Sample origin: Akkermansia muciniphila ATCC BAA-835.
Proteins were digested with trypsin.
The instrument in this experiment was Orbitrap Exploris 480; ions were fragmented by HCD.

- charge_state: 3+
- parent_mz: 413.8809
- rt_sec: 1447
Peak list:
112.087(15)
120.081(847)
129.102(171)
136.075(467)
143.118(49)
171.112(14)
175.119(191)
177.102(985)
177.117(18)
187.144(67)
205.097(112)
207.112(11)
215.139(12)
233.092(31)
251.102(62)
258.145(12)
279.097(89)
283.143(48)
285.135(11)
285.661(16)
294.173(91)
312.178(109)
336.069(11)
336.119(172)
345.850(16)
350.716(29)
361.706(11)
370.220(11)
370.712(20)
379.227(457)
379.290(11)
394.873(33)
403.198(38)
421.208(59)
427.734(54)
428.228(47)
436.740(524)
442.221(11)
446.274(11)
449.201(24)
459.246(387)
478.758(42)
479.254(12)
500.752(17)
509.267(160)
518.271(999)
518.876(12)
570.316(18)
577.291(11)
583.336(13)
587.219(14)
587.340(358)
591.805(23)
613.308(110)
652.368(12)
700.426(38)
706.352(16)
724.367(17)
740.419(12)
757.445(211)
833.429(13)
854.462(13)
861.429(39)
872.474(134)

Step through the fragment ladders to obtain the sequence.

For the precursor at m/z 413.8809 in charge state 3+, the neutral mass is 1238.621 Da.

Reading from the C-terminal end, the y series starts at water plus a proton (19.018):
y1 175.119: +156.101 = R
y2 312.178: +137.059 = H
y3 459.246: +147.068 = F
y4 587.340: +128.094 = K
y5 700.426: +113.086 = L/I
y6 757.445: +57.019 = G
y7 872.474: +115.029 = D
Mass difference, last y ion to MH+: 367.15 = an unresolved gap

The steps fix (367.15 Da)DGLKFHR, where a mass stands for residues that they leave open. Leu and Ile weigh the same, so both are written L.

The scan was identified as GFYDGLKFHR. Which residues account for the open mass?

Gap 367.15 -> GFY (367.153)
Its calculated mass is 1238.620 Da, and the precursor gives 1238.621.

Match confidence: 99%
Fragment annotation: y1 +R 175.119 | y2 +H 312.178 | y3 +F 459.246 | y4 +K 587.340 | y4++ 294.173 | y5 +L 700.426 | y5++ 350.716 | y6 +G 757.445 | y6++ 379.227 | y7 +D 872.474 | y7++ 436.740 | y8++ +Y 518.271 | y8+++ 345.850 | y9++ +F 591.805 | y9+++ 394.873 | b2 +GF 205.097 | y3-NH3 442.221 | y4-NH3 570.316 | y4-NH3++ 285.661 | y6-NH3 740.419 | y6-NH3++ 370.712 | y7-H2O 854.462 | y7-H2O++ 427.734 | y7-NH3++ 428.228 | y8-H2O++ 509.267 | a2 177.102 | int(GL-CO) 143.118 | int(GL) 171.112 | int(YD-CO) 251.102 | int(YD) 279.097 | int(FH) 285.135 | int(YDG) 336.119 | int(GLKF) 446.274 | int(YDGL) 449.201 | R-NH3 immonium 112.087 | F immonium 120.081 | Y immonium 136.075